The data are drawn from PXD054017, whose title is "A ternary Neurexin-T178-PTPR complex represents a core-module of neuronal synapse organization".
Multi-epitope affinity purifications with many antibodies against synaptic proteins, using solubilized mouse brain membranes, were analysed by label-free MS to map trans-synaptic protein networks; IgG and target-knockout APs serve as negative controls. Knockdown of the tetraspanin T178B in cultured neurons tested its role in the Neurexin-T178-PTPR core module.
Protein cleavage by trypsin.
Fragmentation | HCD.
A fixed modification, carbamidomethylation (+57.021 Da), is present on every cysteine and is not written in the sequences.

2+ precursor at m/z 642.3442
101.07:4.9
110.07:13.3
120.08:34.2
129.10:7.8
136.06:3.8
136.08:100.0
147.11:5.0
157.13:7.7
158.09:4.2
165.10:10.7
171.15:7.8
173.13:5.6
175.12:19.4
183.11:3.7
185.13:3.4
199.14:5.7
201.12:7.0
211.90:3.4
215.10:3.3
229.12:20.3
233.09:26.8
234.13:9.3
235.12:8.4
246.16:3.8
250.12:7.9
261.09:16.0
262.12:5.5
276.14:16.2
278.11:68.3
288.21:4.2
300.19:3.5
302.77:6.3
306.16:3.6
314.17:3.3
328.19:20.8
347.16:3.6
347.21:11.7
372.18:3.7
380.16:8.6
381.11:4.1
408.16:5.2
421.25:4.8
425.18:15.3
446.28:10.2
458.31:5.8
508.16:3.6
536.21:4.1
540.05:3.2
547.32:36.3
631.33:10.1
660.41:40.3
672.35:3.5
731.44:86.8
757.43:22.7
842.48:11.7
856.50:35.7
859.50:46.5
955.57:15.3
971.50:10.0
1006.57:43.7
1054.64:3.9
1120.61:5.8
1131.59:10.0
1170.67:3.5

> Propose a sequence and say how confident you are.
YNFQALTVTAR [0.99]

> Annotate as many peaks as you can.
101.07 Q immonium, 120.08 F immonium, 136.08 Y immonium, 157.13 int(AL-CO), 158.09 y(1)-NH3, 173.13 int(TV-CO), 175.12 y(1), 183.11 int(TV-H2O), 185.13 int(AL), 201.12 int(TV), 234.13 int(NF-CO), 246.16 y(2), 250.12 a(2), 261.09 b(2)-NH3, 262.12 int(NF), 276.14 int(FQ), 278.11 b(2), 408.16 b(3)-NH3, 421.25 y(8)-H2O++, 425.18 b(3), 446.28 y(4), 536.21 b(4)-NH3, 547.32 y(5), 660.41 y(6), 731.44 y(7), 842.48 y(8)-NH3, 859.50 y(8), 1006.57 y(9), 1120.61 y(10)
Probable second peptide in the scan: IDVVVNNAGILR, charge 2, m/z 641.88; its peaks: 229.12 b(2), 288.21 y(2), 328.19 b(3), 458.31 y(4), 757.43 y(7), 856.50 y(8), 955.57 y(9), 1054.64 y(10)